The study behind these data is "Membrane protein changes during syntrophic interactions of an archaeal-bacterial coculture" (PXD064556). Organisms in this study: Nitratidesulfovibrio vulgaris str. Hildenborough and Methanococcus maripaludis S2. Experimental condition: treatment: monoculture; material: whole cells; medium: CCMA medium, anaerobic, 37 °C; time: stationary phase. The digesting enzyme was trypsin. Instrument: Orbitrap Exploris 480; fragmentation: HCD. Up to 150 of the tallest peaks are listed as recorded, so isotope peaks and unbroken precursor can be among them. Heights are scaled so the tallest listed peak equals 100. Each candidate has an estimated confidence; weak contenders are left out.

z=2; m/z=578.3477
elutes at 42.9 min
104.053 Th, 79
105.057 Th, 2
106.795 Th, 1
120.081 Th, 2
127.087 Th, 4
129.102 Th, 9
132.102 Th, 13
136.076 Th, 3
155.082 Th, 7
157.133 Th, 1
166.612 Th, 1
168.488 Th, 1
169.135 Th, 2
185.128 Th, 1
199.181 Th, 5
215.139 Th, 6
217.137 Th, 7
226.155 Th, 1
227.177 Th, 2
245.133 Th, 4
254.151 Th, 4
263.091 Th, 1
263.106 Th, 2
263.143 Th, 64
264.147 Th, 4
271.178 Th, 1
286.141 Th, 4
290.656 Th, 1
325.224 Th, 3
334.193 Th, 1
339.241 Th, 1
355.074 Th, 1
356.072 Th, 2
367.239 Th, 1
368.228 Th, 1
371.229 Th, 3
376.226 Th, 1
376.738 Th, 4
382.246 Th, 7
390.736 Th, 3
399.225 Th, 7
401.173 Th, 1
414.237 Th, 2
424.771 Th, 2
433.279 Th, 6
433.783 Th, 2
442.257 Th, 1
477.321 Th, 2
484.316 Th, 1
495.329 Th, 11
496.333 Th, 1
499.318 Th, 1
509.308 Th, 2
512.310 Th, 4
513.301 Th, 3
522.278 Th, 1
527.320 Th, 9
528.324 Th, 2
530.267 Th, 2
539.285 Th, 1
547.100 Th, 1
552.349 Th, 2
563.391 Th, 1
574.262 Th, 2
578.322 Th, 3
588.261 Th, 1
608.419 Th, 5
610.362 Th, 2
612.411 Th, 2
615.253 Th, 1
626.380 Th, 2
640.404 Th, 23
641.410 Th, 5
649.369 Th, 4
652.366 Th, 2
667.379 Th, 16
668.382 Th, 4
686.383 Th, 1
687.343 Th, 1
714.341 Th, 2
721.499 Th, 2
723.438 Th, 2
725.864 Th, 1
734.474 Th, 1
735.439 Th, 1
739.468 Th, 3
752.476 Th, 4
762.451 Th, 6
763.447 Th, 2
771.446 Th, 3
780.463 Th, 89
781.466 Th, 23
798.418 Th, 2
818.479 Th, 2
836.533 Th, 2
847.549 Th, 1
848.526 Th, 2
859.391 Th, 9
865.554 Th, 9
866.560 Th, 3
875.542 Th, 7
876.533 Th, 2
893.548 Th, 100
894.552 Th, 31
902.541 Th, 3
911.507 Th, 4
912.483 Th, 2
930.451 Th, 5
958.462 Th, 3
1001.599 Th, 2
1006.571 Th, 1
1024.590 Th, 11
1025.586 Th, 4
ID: GPVKLGDLIML (confident)
Modified residues: none
Chemical formula: C53H94N12O14S
Theoretical neutral mass: 1154.6733 Da
Share of listed intensity explained: 73%
Cleavages seen: 9 of 10
Protein: Small ribosomal subunit protein eS28 (rps28e, Q6LZI8)
Residues: 51-61
Protein's organism: Methanococcus maripaludis
Identified fragments: 104.05 = imm(M), 105.06 = imm(M) isotope, 127.09 = a2+, 132.10 = y1+, 155.08 = b2+, 199.18 = internal LI-CO, 226.16 = a3+, 227.18 = internal LI, 245.13 = y2-H2O+, 254.15 = b3+, 263.14 = y2+, 264.15 = y2+ isotope, 286.14 = internal LGD, 325.22 = internal PVK, 334.19 = b7++, 376.23 = y3+, 382.25 = b4+, 390.74 = b8++, 399.23 = internal LGDL, 414.24 = internal KLGD, 477.32 = b5-H2O+, 495.33 = b5+, 496.33 = b5+ isotope, 552.35 = b6+, 610.36 = internal PVKLGD, 649.37 = b7-H2O+, 667.38 = b7+, 668.38 = b7+ isotope, 762.45 = b8-H2O+, 780.46 = b8+, 781.47 = b8+ isotope, 865.55 = a9+, 866.56 = a9+ isotope, 875.54 = b9-H2O+, 893.55 = b9+, 894.55 = b9+ isotope, 902.54 = y8+, 1006.57 = b10-H2O+, 1024.59 = b10+, 1025.59 = b10+ isotope